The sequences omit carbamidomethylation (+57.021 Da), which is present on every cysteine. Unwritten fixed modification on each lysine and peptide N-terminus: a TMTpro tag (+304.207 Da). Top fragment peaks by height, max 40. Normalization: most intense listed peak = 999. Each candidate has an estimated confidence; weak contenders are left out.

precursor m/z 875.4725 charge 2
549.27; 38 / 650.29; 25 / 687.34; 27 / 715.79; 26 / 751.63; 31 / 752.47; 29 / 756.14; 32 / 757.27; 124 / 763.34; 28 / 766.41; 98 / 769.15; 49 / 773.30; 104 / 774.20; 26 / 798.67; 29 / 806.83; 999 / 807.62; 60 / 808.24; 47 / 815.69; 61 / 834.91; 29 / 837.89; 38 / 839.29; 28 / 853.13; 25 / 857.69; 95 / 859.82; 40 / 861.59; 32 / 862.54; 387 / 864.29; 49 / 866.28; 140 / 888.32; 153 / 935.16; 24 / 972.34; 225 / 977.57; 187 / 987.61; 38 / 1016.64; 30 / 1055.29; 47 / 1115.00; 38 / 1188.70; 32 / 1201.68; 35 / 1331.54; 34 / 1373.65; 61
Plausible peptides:
- IMTLVDPNGQGTVT - 99%
Modified residues: only the fixed ones
Calculated mass: 1748.9303 Da
Error: +0.1 ppm
Matched intensity: 34%
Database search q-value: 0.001
Source protein: Alpha-actinin-2 (ACTN2, P35609)
Protein positions: 797-810
Organism: Homo sapiens
Precursor neutral mass: 1748.930 Da
Explained peaks: [(773.30, "y8"), (888.32, "y9"), (1201.68, "y12"), (549.27, "b2"), (650.29, "b3"), (763.34, "b4"), (862.54, "b5"), (977.57, "b6"), (1188.70, "b8"), (1373.65, "b10"), (866.28, "precursor-H2O²⁺"), (774.20, "y8 M+1")]

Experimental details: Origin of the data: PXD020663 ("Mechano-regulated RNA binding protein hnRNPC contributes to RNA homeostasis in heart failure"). Source species: Homo sapiens. Enzyme: trypsin. Measured on Orbitrap Fusion Lumos (CID). MS2 resolution: low (0.5 m/z tolerance).